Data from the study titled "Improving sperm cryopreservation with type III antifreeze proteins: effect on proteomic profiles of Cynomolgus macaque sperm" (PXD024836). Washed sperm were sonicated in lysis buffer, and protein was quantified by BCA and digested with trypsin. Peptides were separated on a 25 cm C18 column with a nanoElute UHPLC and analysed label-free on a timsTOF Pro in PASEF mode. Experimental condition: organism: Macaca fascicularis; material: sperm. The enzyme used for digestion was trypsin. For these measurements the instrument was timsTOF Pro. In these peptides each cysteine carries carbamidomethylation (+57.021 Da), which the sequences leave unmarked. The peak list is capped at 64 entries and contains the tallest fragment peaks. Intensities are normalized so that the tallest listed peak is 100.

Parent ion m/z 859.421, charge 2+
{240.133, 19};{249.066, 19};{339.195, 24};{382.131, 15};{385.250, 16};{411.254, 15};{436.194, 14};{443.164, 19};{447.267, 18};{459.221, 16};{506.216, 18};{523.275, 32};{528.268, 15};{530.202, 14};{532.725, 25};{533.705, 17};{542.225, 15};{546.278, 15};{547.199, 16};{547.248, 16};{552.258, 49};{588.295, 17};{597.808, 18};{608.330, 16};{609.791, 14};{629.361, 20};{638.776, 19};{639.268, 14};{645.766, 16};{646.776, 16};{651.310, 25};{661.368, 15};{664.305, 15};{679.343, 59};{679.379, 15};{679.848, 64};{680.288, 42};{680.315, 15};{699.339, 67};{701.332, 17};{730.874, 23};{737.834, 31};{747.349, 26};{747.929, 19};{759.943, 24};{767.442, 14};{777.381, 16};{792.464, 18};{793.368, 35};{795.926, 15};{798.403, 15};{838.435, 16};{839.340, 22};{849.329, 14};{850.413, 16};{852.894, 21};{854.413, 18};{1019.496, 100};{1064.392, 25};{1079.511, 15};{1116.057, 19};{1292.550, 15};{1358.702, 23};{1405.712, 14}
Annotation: 339.195 -> internal-IPQ | 552.258 -> y4 | 679.343 -> y11++ | 679.848 -> y11++ M+1 | 680.315 -> y5 | 699.339 -> b6 | 850.413 -> precursor-H2O++ | 1019.496 -> y8
ID: SCIPQIPEIQKEEF
Match probability: 55%
Other possibilities: none in contention
Precursor neutral mass: 1716.827 Da